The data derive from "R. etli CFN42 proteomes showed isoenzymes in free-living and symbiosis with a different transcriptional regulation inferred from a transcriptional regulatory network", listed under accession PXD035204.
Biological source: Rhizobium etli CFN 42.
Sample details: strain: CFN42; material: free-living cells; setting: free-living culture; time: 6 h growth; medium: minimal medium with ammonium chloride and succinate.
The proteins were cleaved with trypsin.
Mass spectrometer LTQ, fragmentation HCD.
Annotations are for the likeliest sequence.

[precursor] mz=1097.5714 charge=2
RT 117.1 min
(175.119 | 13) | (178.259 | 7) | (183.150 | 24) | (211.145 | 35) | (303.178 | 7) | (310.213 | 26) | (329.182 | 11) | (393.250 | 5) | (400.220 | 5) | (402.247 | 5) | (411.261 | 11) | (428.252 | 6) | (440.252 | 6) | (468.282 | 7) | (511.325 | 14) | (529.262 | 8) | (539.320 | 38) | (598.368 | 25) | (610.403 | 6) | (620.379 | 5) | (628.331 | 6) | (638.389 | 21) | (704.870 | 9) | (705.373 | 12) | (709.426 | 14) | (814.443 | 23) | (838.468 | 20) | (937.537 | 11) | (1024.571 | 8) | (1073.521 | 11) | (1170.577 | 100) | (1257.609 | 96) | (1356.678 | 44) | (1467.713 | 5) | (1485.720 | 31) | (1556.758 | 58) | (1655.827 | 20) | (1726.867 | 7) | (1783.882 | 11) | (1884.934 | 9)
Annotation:
y1 175.119
y2 303.178
y3 402.247
y5 598.368
y7 814.443
y10 1073.521
y11 1170.577
y12 1257.609
y13 1356.678
y14 1485.720
y15 1556.758
y16 1655.827
y17 1726.867
y18 1783.882
y19 1884.934
b2 211.145
b3 310.213
b4 411.261
b5 468.282
b6 539.320
b7 638.389
b8 709.426
b9 838.468
b10 937.537
b11 1024.571
b4-H2O 393.250
b7-H2O 620.379
a2 183.150
a6 511.325
int. VTGA 329.182
Likeliest peptide: PIVTGAVAEVSPGSDSEPVVQR
Probability correct: 99%
Elemental formula: C94H156N26O34
Monoisotopic mass: 2193.1277 Da
Explained intensity: 91%
Cleavages seen: 16 of 21
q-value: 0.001
Protein: Hypothetical conserved protein (RHE_CH02382, Q2K7M4)
Taxon: Rhizobium etli
Precursor neutral mass: 2193.128 Da